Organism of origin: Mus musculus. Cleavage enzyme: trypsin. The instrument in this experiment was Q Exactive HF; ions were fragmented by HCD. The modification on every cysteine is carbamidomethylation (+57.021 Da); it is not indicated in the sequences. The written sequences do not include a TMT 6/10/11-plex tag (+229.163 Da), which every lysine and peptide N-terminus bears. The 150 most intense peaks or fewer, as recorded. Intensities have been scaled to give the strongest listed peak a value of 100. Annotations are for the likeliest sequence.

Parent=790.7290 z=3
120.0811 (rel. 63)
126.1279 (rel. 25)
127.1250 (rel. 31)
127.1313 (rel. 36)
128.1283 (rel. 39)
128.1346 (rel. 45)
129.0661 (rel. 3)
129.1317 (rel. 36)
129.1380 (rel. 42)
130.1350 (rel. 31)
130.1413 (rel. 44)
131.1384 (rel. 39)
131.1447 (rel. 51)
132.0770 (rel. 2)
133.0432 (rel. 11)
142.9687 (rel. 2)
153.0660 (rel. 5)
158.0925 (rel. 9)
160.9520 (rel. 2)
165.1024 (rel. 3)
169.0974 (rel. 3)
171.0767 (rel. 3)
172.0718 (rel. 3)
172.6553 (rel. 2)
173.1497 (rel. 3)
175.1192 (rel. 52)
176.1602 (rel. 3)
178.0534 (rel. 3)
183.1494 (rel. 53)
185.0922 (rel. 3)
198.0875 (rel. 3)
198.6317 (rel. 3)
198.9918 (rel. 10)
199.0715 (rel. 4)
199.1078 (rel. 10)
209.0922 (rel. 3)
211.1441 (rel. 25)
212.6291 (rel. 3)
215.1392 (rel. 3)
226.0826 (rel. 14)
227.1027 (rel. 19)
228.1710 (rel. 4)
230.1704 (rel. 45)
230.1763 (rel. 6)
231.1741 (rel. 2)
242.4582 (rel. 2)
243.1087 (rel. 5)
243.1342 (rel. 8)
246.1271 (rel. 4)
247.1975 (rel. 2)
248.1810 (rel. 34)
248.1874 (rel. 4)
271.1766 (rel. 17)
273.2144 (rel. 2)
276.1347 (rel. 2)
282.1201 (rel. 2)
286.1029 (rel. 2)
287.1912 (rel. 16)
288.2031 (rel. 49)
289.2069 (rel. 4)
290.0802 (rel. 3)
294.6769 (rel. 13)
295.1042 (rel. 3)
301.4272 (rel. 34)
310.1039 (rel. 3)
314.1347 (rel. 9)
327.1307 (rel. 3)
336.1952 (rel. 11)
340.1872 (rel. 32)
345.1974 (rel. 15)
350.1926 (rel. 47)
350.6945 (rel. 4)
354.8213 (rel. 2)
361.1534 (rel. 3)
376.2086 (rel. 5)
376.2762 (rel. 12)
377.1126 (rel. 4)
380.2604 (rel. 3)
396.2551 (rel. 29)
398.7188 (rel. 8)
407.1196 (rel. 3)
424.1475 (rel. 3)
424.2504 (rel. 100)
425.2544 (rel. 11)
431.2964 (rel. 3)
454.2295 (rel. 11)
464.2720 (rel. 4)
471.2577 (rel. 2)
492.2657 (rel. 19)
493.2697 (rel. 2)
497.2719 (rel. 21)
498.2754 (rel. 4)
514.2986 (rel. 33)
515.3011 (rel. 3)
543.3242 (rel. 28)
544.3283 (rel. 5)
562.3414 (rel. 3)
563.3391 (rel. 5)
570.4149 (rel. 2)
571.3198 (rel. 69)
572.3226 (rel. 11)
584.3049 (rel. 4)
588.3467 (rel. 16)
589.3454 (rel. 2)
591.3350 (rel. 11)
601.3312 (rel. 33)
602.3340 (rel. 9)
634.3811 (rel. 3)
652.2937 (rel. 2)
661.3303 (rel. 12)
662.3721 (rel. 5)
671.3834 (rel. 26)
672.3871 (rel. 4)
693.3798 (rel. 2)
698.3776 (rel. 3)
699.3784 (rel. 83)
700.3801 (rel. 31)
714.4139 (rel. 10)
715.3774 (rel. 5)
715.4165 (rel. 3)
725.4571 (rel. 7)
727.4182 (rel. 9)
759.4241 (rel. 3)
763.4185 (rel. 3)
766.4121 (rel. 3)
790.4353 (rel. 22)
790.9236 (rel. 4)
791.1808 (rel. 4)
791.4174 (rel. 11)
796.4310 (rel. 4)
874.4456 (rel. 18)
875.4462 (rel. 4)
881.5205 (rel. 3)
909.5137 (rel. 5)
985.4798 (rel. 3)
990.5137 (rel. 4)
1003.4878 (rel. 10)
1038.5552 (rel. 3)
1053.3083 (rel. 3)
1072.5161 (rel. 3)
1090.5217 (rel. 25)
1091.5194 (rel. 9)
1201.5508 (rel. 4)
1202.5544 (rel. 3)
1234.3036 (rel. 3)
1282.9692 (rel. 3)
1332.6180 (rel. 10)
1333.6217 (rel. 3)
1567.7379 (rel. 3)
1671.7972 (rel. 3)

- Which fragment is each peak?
  Imm-F 120.08 | reporter ion 126.13 | reporter ion 127.13 | reporter ion 127.13 | reporter ion 128.13 | reporter ion 128.13 | reporter ion 129.13 | reporter ion 129.14 | reporter ion 130.14 | reporter ion 130.14 | reporter ion 131.14 | reporter ion 131.14 | Imm-C(cam) 133.04 | y1-NH3 158.09 | y1 175.12 | internal PL-CO 183.15 | internal SP 185.09 | internal PE-CO 199.11 | internal PE-H2O 209.09 | internal PL 211.14 | b2^2+ 212.63 | internal LE-CO 215.14 | internal PE 227.10 | cleaved tag 230.17 | cleaved tag isotope 231.17 | internal NQ 243.11 | internal LE 243.13 | y2-NH3 271.18 | internal FQ 276.13 | b1 287.19 | y2 288.20 | y2 isotope 289.21 | internal EC 290.08 | internal SPE 314.13 | internal PLE 340.19 | b4^2+ 350.19 | b4^2+ isotope 350.69 | internal CLS 361.15 | internal SEC 377.11 | a2 396.26 | b5^2+ 398.72 | b2 424.25 | b2 isotope 425.25 | internal PLEN 454.23 | y4-NH3 497.27 | y4-NH3 isotope 498.28 | y4 514.30 | y4 isotope 515.30 | a3 543.32 | a3 isotope 544.33 | b3 571.32 | b3 isotope 572.32 | y5-NH3 584.30 | y5 601.33 | y5 isotope 602.33 | a4 671.38 | a4 isotope 672.39 | b4 699.38 | b4 isotope 700.38 | y6 714.41 | y6 isotope 715.42 | b5 796.43 | y7 874.45 | y7 isotope 875.45 | a6 881.52 | b6 909.51 | y8-H2O 985.48 | y8 1003.49 | b7 1038.56 | y9-H2O 1072.52 | y9 1090.52 | y9 isotope 1091.52 | y10-NH3 1201.55 | y10-NH3 isotope 1202.55 | y11 1332.62 | y11 isotope 1333.62 | y14 1671.80

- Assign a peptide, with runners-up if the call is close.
  GHFQPLENQSECLSPELR
ID confidence: near certain, 99%

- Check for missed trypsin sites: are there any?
  None.

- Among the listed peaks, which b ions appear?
  b1, b2, b3, b4, b5, b6 and b7.

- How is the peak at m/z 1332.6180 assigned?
  The ion y11 gives the peak at m/z 1332.6180; it corresponds to the last 11 residues (NQSECLSPELR), charge 1+.